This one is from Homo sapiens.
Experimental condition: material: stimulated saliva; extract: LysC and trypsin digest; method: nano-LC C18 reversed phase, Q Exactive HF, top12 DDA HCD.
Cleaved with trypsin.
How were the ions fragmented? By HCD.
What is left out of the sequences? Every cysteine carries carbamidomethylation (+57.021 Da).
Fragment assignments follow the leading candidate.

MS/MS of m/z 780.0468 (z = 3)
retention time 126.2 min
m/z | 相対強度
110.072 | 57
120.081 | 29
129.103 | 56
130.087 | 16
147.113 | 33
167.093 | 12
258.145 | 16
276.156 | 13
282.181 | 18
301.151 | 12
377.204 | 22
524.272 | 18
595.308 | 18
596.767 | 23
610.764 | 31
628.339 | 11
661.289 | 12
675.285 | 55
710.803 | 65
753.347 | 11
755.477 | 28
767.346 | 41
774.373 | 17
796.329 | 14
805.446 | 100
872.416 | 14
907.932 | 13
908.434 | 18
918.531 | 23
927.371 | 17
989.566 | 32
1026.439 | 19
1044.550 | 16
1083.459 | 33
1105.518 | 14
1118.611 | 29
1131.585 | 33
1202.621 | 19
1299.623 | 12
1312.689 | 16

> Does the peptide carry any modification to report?
Yes, this peptide carries deamidation on Q20.

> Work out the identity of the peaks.
mz,ion
147.11,y1 +K
276.16,y2 +Q[+0.9840]
377.20,y3 +T
524.27,y4 +F
595.31,y5 +A
805.45,y7 +PL
918.53,y8 +L
989.57,y9 +A
1118.61,y10 +E
628.34,y11^2 +H
1312.69,y12 +G
1105.52,y20^2
301.15,b3 +KGD
796.33,b7
927.37,b8 +M
1026.44,b9 +V
1083.46,b10 +G
610.76,b11^2 +H
675.29,b12^2 +E
710.80,b13^2 +A
767.35,b14^2 +L
872.42,b16^2 +PL
907.93,b17^2 +A
129.10,y1-18
130.09,y1-17
258.15,y2-18
774.37,precursor-17^3
282.18,int(ALP)
110.07,immonium H
120.08,immonium F
908.43,b17^2+i

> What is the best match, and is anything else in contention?
* KGDTFSCMVGHEALPLAFTQ[+0.9840]K (confidence 99%)
Likely also present: SLSAASCEPLASVLR (2+, m/z 780.91): y7 755.48, y9 1044.55, y10 1131.59, y11 1202.62